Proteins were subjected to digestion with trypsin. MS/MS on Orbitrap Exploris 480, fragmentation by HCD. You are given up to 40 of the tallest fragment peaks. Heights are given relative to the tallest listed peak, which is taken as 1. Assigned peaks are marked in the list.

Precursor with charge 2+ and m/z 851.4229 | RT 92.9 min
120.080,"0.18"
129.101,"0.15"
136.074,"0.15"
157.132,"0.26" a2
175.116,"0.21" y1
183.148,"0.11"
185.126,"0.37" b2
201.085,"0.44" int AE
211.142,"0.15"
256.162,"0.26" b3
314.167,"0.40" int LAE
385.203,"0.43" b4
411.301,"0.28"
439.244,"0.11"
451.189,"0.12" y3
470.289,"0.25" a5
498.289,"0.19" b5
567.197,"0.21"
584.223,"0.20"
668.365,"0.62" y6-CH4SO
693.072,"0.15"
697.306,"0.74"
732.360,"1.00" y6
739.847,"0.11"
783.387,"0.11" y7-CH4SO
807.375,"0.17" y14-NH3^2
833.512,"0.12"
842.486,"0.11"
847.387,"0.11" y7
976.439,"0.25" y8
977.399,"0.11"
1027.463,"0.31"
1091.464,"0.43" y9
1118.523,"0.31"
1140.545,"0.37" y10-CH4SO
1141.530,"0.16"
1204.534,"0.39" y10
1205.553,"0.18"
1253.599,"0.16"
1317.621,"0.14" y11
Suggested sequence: ALAELLDEDPALM[+15.9949]ER - 0.99
PTMs: oxidation on M13
Precursor error: +1.3 ppm
Share of listed intensity explained: 62%
Cleavages seen: 10 of 14
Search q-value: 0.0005